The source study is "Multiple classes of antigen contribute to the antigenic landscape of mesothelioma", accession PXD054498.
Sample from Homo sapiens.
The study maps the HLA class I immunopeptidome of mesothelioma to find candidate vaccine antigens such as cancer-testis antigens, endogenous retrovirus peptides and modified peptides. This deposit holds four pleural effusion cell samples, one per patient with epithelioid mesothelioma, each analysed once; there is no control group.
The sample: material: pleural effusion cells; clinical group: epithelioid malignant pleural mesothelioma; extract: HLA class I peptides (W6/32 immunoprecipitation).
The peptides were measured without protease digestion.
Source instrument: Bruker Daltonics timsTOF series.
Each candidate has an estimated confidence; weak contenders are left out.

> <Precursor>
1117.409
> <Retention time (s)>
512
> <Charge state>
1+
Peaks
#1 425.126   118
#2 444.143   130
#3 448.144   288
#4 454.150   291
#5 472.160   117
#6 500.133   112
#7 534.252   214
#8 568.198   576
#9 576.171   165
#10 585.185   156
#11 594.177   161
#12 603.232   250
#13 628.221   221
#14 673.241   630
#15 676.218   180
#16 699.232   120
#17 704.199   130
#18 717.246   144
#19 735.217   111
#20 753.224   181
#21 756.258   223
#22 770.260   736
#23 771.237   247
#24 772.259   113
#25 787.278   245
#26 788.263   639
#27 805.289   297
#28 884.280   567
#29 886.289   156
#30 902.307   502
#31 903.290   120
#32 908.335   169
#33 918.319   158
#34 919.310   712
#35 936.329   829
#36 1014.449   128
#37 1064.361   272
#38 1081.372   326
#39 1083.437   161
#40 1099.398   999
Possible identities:
* QSEGSNSDMY (fairly high, 90%)
PTMs: none; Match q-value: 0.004; Order taken from the database: Q1-S2, E3-N6, S7-D8
Annotation:
| m/z | ion |
|---|---|
| 448.144 | internal NSDM |
| 472.160 | b5-NH3 |
| 603.232 | b6 |
| 673.241 | b7-NH3 |
| 699.232 | y6-NH3 |
| 756.258 | y7-NH3 |
| 787.278 | b8-H2O |
| 788.263 | b8-NH3 |
| 805.289 | b8 |
| 884.280 | y8-H2O |
| 902.307 | y8 |
| 908.335 | a9 |
| 918.319 | b9-H2O |
| 919.310 | b9-NH3 |
| 936.329 | b9 |
| 1099.398 | p-H2O |